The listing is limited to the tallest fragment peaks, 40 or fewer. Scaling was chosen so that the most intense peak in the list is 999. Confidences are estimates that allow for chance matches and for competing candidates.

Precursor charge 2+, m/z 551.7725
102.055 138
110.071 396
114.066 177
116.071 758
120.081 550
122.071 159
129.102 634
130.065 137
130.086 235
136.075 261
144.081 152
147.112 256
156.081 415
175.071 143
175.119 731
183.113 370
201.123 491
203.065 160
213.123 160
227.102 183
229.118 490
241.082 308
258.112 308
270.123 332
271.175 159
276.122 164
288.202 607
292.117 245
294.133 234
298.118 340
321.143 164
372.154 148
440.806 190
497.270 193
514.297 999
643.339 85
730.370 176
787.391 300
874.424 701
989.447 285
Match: LDSGSEPELR, probability 0.99
Modified residues: none
Precursor mass error: +0.2 ppm
Matched intensity: 45%
Bond coverage: 8 of 9
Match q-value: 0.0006
Protein match: Alpha-1B-glycoprotein (A1bg, Q9EPH1)
Species: Rattus norvegicus
Cleavage: one end was not made by the enzyme
Fragment annotation:
* 175.119 = y1+
* 288.202 = y2+
* 514.297 = y4+
* 643.339 = y5+
* 730.370 = y6+
* 787.391 = y7+
* 874.424 = y8+
* 989.447 = y9+
* 229.118 = b2+
* 271.175 = y2-NH3+
* 497.270 = y4-NH3+
* 201.123 = a2+
* 175.071 = internal DS-CO
* 203.065 = internal DS
* 227.102 = internal EP
* 102.055 = imm. E

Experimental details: Source species: Rattus norvegicus. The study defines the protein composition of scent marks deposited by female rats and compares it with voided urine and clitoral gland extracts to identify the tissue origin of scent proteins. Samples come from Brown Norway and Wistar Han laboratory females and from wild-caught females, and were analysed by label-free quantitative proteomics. Sample details: method: nanoLC-MS/MS, data-dependent acquisition, label-free. Digested with trypsin.